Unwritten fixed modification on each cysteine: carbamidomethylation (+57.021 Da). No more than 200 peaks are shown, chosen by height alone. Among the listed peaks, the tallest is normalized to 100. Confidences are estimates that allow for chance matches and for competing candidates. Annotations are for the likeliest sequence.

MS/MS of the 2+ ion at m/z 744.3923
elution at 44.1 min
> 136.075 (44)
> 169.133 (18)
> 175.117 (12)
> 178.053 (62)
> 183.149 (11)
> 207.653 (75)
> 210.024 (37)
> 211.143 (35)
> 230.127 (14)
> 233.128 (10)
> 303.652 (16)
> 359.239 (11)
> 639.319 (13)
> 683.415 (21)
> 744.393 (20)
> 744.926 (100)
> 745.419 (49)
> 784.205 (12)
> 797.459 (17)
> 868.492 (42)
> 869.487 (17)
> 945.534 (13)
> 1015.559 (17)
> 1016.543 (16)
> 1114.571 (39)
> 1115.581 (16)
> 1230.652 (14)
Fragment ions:
868.492 → y9
683.415 → y7
797.459 → y8
1015.559 → y10
230.127 → a2
1230.652 → y12
175.117 → y1
359.239 → y3
Proposed peptide: WASQFANGPAVALR
Assignment confidence: confident
PTMs: none
Error: +1.3 ppm
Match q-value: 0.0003
Organism: Amycolatopsis mediterranei
Neutral mass: 1486.770 Da
Residues whose order the peaks leave open: W1-A2, S3-Q4, G8-V11, A12-L13

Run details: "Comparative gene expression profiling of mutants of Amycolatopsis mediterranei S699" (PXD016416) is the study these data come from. Organism of origin: Amycolatopsis mediterranei S699. The peptides result from digestion with trypsin. Recorded on Q Exactive.